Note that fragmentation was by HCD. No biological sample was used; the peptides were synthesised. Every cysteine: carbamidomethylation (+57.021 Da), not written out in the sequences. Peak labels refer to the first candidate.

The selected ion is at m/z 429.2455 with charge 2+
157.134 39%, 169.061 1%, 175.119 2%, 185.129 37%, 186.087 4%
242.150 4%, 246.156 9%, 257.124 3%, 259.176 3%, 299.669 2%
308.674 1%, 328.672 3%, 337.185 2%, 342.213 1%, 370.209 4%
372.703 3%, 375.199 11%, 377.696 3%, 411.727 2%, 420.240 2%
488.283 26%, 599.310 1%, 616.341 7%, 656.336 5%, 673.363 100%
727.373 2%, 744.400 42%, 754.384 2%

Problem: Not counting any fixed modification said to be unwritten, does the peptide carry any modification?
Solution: No, there is none to report.

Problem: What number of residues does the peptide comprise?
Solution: A total of 8 residues.

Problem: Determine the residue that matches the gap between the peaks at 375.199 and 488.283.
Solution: The gap amounts to 113.084; the matching residue is leucine or isoleucine (L/I) at residue mass 113.084.

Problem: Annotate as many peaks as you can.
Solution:
mz,ion
175.119,y1 +R
246.156,y2 +A
375.199,y3 +E
488.283,y4 +L
616.341,y5 +Q
308.674,y5^2+
673.363,y6 +G
337.185,y6^2+
744.400,y7 +A
372.703,y7^2+
185.129,b2 +LA
242.150,b3 +G
370.209,b4 +Q
599.310,y5-17
299.669,y5-18^2+
656.336,y6-17
328.672,y6-17^2+
727.373,y7-17
157.134,a2
342.213,a4
420.240,precursor-18^2+
186.087,int GQ
257.124,int AGQ

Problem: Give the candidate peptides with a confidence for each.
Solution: LAGQLEAR
Estimated probability: 0.99

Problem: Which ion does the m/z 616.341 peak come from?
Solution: At m/z 616.341: y5, corresponding to the last 5 residues (QLEAR), charge 1+.